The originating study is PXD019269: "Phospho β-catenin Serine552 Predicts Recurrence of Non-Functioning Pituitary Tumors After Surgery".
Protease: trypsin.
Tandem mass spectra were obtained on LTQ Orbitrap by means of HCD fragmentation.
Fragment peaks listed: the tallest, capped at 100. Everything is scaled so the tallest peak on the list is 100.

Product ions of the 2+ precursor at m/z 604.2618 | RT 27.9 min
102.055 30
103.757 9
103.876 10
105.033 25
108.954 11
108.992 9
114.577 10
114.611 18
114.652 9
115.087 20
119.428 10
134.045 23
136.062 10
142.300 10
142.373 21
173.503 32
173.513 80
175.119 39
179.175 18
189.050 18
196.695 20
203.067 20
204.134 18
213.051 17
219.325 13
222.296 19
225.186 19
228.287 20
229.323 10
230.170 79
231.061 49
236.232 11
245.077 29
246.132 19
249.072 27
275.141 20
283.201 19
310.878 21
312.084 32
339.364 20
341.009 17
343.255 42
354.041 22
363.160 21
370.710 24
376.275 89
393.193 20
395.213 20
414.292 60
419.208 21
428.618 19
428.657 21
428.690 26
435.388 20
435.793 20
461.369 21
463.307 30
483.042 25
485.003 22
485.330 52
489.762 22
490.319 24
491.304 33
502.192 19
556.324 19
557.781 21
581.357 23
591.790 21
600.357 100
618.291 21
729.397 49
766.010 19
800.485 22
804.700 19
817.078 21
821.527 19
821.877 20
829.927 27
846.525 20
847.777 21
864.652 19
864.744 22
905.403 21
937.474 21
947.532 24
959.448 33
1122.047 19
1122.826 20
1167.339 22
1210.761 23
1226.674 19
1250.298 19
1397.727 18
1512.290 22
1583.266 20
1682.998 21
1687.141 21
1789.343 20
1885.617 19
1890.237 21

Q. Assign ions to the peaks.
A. 134.045 -> y1, 249.072 -> y2, 343.255 -> b1, 414.292 -> b2, 485.330 -> b3, 600.357 -> b4, 729.397 -> b5, 959.448 -> b7, 231.061 -> y2-H2O, 102.055 -> imm. E, 230.170 -> intact tag

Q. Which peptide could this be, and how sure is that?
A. [+229.1629]-LAADEDDDD 99%

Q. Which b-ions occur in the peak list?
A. b1, b2, b3, b4, b5 and b7.

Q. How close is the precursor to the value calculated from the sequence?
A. That is an error of 0.0 ppm, since the calculated m/z is 604.2618.

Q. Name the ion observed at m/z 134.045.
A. The ion y1 accounts for m/z 134.045: the last residue (D), charge 1+.

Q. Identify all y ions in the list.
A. y1 and y2.